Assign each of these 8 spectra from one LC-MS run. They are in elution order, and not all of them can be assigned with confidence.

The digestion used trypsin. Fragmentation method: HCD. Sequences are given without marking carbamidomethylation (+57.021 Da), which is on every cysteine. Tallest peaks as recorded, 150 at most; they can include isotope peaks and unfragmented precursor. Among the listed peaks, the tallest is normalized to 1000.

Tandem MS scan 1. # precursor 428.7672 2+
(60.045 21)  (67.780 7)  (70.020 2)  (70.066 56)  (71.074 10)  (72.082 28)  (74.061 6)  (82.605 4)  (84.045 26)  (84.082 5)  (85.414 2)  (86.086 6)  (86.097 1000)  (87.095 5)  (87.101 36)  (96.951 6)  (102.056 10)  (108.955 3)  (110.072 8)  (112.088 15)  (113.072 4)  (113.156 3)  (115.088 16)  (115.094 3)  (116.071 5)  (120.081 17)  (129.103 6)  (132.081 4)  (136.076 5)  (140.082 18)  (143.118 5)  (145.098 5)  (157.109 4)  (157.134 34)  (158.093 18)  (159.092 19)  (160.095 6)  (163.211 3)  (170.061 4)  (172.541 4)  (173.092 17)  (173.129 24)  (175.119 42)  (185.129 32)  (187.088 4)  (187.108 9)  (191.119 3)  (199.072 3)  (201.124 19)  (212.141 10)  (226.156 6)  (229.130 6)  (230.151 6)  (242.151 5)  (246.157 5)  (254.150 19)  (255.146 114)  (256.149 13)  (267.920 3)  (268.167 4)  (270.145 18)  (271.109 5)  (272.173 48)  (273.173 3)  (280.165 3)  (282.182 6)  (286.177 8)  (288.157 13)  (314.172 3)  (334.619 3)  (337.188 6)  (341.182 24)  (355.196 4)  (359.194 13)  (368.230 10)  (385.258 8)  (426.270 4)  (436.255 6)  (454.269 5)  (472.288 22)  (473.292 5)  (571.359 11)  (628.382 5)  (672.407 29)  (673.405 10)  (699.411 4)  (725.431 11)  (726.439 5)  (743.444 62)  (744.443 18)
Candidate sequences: no reliable match

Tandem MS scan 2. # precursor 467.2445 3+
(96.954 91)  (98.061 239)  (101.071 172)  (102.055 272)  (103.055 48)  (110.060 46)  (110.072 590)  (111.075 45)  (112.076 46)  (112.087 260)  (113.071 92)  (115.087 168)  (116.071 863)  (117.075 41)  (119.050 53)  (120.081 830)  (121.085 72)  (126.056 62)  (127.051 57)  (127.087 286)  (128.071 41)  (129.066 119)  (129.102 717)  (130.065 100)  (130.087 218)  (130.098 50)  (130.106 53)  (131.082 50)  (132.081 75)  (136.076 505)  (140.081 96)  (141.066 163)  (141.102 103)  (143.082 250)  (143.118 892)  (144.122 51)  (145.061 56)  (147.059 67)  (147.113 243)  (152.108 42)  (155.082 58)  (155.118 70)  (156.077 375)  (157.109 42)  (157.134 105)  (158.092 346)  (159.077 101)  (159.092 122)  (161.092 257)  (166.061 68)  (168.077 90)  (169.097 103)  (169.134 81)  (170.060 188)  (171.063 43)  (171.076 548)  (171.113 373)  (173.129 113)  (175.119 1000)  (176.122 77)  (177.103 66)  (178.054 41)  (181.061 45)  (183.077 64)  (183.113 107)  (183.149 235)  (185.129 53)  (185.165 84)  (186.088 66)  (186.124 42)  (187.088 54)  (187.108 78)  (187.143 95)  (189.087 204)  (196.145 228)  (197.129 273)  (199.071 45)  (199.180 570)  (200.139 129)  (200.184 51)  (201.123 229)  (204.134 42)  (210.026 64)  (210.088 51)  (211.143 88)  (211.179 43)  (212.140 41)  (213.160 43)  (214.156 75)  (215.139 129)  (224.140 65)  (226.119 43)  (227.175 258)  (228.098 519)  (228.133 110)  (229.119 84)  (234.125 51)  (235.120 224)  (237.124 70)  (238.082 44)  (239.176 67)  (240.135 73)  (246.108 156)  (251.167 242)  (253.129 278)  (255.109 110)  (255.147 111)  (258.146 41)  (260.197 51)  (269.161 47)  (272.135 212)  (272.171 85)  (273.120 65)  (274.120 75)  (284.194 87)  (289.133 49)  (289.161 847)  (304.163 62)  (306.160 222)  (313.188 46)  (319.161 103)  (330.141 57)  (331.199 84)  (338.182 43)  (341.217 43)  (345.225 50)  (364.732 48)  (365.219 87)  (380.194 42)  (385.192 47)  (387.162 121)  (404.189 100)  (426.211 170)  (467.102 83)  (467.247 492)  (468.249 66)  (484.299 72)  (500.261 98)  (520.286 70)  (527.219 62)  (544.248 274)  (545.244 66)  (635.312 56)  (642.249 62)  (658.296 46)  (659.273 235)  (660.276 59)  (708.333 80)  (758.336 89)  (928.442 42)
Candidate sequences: unassigned

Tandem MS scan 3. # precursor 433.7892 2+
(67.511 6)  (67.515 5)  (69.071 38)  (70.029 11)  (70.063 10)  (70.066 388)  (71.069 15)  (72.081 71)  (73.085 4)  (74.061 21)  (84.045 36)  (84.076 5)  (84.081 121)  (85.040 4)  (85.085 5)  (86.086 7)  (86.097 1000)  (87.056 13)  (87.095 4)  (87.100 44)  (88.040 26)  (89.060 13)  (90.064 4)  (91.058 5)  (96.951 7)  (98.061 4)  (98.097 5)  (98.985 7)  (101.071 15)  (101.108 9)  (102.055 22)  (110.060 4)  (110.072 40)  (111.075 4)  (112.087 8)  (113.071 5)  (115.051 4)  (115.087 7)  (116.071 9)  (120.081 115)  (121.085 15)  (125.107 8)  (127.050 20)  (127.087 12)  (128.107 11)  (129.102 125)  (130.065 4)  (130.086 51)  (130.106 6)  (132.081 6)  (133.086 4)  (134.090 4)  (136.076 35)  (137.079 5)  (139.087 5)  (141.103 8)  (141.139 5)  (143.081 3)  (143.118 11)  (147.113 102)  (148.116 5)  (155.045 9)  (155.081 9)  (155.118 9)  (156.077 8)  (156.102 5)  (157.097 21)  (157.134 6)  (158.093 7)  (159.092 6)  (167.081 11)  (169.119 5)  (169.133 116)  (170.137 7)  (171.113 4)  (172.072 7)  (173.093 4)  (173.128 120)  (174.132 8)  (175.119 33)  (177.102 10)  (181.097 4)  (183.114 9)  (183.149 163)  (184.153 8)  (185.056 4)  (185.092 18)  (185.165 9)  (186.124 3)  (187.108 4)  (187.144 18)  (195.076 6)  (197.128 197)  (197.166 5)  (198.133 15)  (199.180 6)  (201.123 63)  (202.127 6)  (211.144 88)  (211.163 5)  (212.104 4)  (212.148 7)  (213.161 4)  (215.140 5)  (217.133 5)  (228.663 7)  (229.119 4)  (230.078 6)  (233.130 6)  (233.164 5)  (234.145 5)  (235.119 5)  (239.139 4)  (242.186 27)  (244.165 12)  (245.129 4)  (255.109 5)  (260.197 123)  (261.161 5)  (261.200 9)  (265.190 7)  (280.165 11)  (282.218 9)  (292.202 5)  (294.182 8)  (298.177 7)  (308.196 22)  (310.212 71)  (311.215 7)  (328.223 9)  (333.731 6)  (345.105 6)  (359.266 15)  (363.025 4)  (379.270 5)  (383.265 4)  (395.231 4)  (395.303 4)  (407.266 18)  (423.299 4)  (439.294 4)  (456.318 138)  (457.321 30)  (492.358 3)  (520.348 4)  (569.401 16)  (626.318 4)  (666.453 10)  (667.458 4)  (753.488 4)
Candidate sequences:
1. ISPLPVLK: 0.45
2. ISPLPVIK: 0.45
The I/L forms fit the peaks equally well.
What each peak is for the leading candidate: y1 147.113; y2 260.197; y3 359.266; y4 456.318; y4++ 228.663; y5 569.401; y6 666.453; y6++ 333.731; y7 753.488; b2 201.123; b3 298.177; y1-H2O 129.102; y1-NH3 130.086; y2-H2O 242.186; y4-NH3 439.294; b2-H2O 183.114; b3-H2O 280.165; a2 173.128; internal-SP-CO 157.097; internal-SP-H2O 167.081; internal-PV-CO 169.133; internal-PL-CO 183.149; internal-SP 185.092; internal-VL-CO 185.165; internal-PV 197.128; internal-PL 211.144; internal-VL 213.161; internal-PLP 308.196; internal-LPV 310.212; internal-SPLP 395.231; internal-PLPV 407.266; internal-LPVL 423.299; internal-PLPVL 520.348; P immonium 70.066; V immonium 72.081; K-NH3 immonium 84.081; L/I immonium 86.097; K immonium 101.108; P immonium iso1 71.069; V immonium iso1 73.085; K-NH3 immonium iso1 85.085; L/I immonium iso1 87.100; y1-H2O iso1 130.106; y1 iso1 148.116; internal-PV-CO iso1 170.137; a2 iso1 174.132; internal-PL-CO iso1 184.153; internal-PV iso1 198.133; b2 iso1 202.127; internal-PL iso1 212.148; y2 iso1 261.200; internal-LPV iso1 311.215; y4 iso1 457.321; y6 iso1 667.458

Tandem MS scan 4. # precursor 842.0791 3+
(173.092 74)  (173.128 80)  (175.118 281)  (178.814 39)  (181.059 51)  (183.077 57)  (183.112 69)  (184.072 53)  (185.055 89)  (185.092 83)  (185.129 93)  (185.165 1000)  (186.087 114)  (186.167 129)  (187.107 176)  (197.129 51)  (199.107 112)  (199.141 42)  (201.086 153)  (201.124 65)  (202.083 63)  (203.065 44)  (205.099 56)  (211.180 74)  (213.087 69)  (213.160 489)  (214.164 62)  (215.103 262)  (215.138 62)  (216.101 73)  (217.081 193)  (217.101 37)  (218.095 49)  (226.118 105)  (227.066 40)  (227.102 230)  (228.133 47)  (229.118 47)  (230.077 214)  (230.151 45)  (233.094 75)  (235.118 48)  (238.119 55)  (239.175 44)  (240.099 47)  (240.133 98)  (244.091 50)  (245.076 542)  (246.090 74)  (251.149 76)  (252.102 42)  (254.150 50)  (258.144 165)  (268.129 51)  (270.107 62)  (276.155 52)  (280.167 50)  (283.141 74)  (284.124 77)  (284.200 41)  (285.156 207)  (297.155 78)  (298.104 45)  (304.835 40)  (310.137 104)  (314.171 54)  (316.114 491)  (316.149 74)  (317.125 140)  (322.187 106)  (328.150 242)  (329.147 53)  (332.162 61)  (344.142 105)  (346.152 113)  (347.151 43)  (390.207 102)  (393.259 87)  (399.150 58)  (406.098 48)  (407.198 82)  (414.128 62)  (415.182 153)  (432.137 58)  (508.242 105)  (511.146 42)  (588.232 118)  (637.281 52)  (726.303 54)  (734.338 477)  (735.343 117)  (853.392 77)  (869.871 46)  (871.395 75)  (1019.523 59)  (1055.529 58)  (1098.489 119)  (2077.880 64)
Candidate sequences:
1. LVVDEAVNDDNSVVALHPETMEK: 0.90
What each peak is: y2 276.155; y3 407.198; y4 508.242; y5 637.281; y6 734.338; y7 871.395; y9 1055.529; b2 213.160; y2-H2O 258.144; y5-H2O++ 310.137; y7-H2O 853.392; y20-NH3++ 1098.489; a2 185.165; internal-AVN 285.156; internal-DEA-H2O 298.104; internal-VVD 314.171; internal-DEA 316.114; internal-ALH 322.187; internal-PET 328.150; internal-VND 329.147; internal-VDEA 415.182; internal-DDNS 432.137; internal-PETME 588.232; a2 iso1 186.167; b2 iso1 214.164; y6 iso1 735.343

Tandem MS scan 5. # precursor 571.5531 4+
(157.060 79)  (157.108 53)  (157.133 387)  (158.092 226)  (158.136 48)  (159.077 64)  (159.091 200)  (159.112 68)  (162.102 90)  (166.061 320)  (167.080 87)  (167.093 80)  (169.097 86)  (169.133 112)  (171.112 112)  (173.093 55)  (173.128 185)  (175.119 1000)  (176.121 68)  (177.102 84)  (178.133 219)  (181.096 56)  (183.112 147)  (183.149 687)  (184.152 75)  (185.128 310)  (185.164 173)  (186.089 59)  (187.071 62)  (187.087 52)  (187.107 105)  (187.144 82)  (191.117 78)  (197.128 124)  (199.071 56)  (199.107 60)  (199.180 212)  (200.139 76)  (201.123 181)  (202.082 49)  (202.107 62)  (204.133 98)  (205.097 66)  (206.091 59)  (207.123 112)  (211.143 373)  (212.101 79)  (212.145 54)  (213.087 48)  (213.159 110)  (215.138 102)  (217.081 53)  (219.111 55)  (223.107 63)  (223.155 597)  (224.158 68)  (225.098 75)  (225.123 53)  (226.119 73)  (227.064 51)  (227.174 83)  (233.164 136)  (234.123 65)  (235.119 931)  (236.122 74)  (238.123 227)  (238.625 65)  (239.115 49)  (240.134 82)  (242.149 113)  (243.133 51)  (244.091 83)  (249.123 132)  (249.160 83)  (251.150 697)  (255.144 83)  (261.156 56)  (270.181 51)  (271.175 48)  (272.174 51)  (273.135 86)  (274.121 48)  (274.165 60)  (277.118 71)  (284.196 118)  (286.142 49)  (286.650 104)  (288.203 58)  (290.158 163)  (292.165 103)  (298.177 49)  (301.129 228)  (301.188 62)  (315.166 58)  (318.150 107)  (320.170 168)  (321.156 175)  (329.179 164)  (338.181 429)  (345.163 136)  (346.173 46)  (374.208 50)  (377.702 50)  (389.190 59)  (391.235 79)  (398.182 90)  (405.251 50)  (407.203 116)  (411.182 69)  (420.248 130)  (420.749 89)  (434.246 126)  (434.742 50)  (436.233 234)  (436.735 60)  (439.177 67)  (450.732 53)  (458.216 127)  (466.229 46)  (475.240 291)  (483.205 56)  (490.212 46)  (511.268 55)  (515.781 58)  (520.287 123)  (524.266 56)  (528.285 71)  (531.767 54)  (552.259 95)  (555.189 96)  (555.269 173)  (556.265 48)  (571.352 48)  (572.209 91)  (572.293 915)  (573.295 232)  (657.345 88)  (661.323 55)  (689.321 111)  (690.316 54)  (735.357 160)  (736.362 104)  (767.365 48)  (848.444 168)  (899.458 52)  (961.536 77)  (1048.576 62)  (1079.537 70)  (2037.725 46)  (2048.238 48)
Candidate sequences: not identified

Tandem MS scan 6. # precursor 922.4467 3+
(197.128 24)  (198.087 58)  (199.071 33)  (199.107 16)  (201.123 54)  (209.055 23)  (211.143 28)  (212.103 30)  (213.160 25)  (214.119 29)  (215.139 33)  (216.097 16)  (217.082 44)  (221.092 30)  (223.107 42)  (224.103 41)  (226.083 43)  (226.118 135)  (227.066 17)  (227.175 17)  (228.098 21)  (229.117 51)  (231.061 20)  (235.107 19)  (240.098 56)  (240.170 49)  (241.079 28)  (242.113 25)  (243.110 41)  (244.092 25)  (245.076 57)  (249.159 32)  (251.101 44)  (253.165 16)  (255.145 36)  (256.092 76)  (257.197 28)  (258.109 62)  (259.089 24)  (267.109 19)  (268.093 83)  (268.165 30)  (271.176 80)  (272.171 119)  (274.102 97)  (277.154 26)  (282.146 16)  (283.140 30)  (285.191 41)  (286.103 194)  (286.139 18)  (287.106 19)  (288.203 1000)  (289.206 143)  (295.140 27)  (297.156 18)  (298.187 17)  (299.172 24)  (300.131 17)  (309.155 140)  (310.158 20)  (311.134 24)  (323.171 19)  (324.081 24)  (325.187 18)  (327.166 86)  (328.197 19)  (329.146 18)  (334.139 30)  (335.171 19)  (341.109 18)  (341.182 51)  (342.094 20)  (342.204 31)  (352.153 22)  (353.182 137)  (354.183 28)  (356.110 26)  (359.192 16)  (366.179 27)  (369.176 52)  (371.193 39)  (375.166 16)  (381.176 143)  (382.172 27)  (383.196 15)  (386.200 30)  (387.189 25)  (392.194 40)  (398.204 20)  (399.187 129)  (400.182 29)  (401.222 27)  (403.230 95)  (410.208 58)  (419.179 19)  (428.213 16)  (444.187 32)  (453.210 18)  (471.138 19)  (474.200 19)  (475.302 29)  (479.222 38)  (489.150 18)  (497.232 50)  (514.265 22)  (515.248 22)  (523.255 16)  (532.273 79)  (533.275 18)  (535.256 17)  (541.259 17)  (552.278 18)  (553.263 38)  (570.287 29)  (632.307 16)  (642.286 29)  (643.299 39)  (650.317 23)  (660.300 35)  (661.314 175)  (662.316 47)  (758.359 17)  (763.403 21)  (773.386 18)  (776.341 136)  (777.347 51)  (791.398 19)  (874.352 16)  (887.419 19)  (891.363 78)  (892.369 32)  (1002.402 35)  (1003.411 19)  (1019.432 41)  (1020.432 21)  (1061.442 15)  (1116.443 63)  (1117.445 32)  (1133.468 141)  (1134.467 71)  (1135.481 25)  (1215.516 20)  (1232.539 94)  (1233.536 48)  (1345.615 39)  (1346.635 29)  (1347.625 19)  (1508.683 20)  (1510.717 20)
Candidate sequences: unidentified

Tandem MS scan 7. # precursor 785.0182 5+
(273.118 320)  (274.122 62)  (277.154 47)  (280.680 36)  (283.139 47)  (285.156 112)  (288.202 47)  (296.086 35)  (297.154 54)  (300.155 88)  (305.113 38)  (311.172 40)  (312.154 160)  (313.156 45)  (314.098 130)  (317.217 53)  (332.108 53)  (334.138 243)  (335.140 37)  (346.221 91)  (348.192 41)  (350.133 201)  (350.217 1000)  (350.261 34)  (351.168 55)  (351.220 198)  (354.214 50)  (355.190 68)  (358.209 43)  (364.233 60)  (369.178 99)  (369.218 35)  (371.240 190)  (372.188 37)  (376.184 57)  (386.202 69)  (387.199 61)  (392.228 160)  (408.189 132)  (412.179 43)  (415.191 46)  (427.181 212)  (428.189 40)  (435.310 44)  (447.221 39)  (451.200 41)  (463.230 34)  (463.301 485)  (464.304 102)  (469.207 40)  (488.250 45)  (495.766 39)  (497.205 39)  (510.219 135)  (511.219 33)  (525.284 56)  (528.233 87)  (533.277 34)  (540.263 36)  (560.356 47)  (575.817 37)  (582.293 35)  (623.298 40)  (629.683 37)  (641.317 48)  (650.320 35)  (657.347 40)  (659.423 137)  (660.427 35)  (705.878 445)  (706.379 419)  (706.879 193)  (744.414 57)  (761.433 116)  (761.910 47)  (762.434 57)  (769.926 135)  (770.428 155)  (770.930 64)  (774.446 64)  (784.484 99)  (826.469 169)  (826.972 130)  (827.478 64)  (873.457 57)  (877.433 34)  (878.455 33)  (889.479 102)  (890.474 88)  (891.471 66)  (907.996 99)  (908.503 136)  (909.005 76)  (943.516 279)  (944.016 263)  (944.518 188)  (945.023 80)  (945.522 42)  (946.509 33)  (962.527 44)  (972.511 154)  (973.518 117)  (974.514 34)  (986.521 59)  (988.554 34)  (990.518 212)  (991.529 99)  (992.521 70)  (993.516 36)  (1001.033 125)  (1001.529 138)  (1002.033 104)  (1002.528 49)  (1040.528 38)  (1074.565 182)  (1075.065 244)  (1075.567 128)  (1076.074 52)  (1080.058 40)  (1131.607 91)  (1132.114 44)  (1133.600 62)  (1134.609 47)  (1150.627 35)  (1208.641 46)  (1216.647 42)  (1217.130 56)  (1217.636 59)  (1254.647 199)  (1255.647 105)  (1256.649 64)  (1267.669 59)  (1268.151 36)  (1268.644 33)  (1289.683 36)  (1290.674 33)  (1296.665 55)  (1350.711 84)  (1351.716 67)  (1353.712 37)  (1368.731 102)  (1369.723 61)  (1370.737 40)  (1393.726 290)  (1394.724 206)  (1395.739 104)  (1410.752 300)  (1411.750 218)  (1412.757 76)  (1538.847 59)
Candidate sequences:
1. VHILPVDDTIEGVTGNLFDAYLKPYFLEAYRPVR: 0.99
What each peak is: y3 371.240; y6 761.433; y9 1150.627; y9++ 575.817; y10++ 657.347; y11 1410.752; y11++ 705.878; y12 1538.847; y12++ 769.926; y13++ 826.469; y14++ 907.996; y15++ 943.516; y16++ 1001.033; y17++ 1074.565; y20++ 1216.647; b3 350.217; b4 463.301; b5 560.356; b5++ 280.680; b6 659.423; b7 774.446; b8 889.479; b9 990.518; b9++ 495.766; b12 1289.683; y3-NH3 354.214; y6-NH3 744.414; y7-NH3 873.457; y9-NH3 1133.600; y10-NH3 1296.665; y11-NH3 1393.726; b9-H2O 972.511; b17-H2O++ 878.455; a4 435.310; a9 962.527; internal-TGN 273.118; internal-YL 277.154; internal-GNL 285.156; internal-IEG 300.155; internal-PVD 312.154; internal-DDT-H2O 314.098; internal-DDT 332.108; internal-FDA 334.138; internal-AYL 348.192; internal-DAY 350.133; internal-HIL 364.233; internal-VTGN 372.188; internal-LFD 376.184; internal-TGNL 386.202; internal-PYF 408.189; internal-PVDD 427.181; internal-LFDA 447.221; internal-FDAY 497.205; internal-PVDDTI 641.317; internal-PYFLE 650.320; internal-TGN iso1 274.122; internal-PVD iso1 313.156; internal-FDA iso1 335.140; b3 iso1 351.220; b4 iso1 464.304; b6 iso1 660.427; y11++ iso1 706.379; y11++ iso2 706.879; y6 iso1 762.434; y12++ iso1 770.428; y12++ iso2 770.930; y13++ iso1 826.972; y13++ iso2 827.478; y14++ iso1 908.503; y14++ iso2 909.005; y15++ iso1 944.016; y15++ iso2 944.518; y15++ iso3 945.023; b9-H2O iso1 973.518; b9-H2O iso2 974.514; b9 iso1 991.529; y16++ iso1 1001.529; y16++ iso2 1002.033; y16++ iso3 1002.528; y17++ iso1 1075.065; y17++ iso2 1075.567; y17++ iso3 1076.074; y9-NH3 iso1 1134.609; y11-NH3 iso1 1394.724; y11-NH3 iso2 1395.739; y11 iso1 1411.750; y11 iso2 1412.757

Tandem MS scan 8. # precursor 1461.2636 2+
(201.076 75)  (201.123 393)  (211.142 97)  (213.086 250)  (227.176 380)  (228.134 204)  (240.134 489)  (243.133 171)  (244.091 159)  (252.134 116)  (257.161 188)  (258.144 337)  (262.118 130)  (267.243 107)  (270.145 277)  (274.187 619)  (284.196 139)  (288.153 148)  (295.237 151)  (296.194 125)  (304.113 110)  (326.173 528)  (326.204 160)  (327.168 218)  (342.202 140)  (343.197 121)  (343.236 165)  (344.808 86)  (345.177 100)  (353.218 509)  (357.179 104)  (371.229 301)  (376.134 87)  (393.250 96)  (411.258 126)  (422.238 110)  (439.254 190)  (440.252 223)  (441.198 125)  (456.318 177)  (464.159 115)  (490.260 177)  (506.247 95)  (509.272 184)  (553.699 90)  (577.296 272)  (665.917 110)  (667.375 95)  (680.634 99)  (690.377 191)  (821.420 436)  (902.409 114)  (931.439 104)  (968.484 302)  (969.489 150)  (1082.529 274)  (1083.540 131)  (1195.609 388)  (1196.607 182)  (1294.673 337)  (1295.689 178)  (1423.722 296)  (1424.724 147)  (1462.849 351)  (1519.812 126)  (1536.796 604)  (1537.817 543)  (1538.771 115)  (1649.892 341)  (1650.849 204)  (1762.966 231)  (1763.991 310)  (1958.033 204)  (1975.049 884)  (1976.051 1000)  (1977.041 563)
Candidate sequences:
1. ILGSLSSSSDPDLILEVLNFMLSSEVR: 0.99
What each peak is: y2 274.187; y4 490.260; y5 577.296; y6 690.377; y7 821.420; y8 968.484; y9 1082.529; y10 1195.609; y11 1294.673; y12 1423.722; y13 1536.796; y14 1649.892; y15 1762.966; y17 1975.049; b2 227.176; b3 284.196; b4 371.229; y2-NH3 257.161; y17-NH3 1958.033; b4-H2O 353.218; a4 343.236; internal-SL 201.123; internal-DP 213.086; internal-LN 228.134; internal-LGS-H2O 240.134; internal-LE 243.133; internal-LGS 258.144; internal-NF 262.118; internal-SLS-H2O 270.145; internal-SLS 288.153; internal-SSE 304.113; internal-PDL 326.173; internal-DLI 342.202; internal-GSLS 345.177; internal-PDLI 439.254; internal-DPDL 441.198; y8 iso1 969.489; y9 iso1 1083.540; y10 iso1 1196.607; y12 iso1 1424.724; y17 iso1 1976.051; y17 iso2 1977.041